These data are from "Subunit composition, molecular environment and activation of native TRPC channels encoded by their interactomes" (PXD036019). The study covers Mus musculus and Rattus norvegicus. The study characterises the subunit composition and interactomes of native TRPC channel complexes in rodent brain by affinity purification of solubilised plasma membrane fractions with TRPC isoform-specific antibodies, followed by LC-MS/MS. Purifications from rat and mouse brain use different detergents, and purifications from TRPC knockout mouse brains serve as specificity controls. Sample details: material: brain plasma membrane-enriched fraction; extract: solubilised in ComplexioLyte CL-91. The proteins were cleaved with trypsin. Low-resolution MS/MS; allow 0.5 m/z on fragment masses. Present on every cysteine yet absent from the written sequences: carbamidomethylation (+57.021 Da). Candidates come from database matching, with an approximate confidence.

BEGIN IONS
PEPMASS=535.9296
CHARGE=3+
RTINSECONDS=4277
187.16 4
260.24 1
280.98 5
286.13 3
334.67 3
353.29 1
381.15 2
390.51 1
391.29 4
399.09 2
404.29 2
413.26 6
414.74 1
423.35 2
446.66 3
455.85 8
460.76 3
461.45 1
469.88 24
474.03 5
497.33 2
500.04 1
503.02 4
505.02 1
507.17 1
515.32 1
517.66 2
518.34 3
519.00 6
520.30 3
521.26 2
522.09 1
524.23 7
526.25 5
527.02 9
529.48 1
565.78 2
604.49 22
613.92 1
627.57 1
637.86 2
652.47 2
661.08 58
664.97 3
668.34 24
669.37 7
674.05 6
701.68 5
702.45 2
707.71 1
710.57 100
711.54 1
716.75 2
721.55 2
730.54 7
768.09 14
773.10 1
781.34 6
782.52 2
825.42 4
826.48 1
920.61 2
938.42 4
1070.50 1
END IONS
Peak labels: 668.34 [y5] | 334.67 [y5^2+] | 781.34 [y6 +L] | 391.29 [y6^2+] | 455.85 [y7^2+ +E] | 604.49 [y9^2+ +HC] | 661.08 [y10^2+ +L] | 710.57 [y11^2+ +V] | 474.03 [y11^3+] | 768.09 [y12^2+ +D] | 187.16 [b2 +AD] | 286.13 [b3 +V] | 399.09 [b4 +L] | 825.42 [b7 +HCE] | 413.26 [b7^2+] | 938.42 [b8 +L] | 469.88 [b8^2+] | 674.05 [b11^2+ +MNY] | 730.54 [b12^2+ +I] | 520.30 [y4-17] | 518.34 [b5-18] | 460.76 [b8-18^2+] | 526.25 [b9-18^2+] | 664.97 [b11-18^2+] | 669.37 [y5 iso1] | 782.52 [y6 iso1] | 826.48 [b7 iso1]
Peptide candidates:
1. ADVLHCELMNYIK [99%]
Mods: only the fixed ones
Formula: C70H112N18O21S2
Precursor mass error: -1.3 ppm
Share of listed intensity explained: 80%
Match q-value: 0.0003
From protein: Leucine rich repeats and calponin homology domain containing 1 (Lrch1, F7FCE7)
Protein's organism: Rattus norvegicus